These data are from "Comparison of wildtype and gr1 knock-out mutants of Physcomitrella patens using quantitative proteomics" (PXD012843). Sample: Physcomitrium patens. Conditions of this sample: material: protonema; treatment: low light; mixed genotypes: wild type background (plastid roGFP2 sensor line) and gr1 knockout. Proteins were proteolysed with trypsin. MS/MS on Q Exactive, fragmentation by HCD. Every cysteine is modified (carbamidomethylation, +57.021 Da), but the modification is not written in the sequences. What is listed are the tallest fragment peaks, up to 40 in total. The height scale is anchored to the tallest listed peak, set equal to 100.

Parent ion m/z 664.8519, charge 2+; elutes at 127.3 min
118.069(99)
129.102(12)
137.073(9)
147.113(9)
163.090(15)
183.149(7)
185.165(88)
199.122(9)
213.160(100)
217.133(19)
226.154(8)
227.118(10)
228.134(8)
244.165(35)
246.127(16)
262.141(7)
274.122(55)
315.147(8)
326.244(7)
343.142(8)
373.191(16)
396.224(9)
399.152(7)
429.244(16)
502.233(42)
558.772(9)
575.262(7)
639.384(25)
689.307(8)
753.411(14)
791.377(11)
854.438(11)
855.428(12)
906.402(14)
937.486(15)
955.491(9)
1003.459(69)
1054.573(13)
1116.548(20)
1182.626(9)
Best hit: LVLPDDATIEDK
Confidence: firm
Next best: nothing close
Modified residues: none
Elemental formula: C58H97N13O22
Calculated monoisotopic mass: 1327.6871 Da
Error: +1.6 ppm
Share of listed intensity explained: 46%
Neutral mass: 1327.689 Da
Matched peaks: y1-H2O at 129.102 | y1 at 147.113 | a2 at 185.165 | b2 at 213.160 | y2 at 262.141 | b3 at 326.244 | int(PDDA) at 399.152 | y9^2+ at 502.233 | y10^2+ at 558.772 | y7 at 791.377 | y8 at 906.402 | y9 at 1003.459 | y10 at 1116.548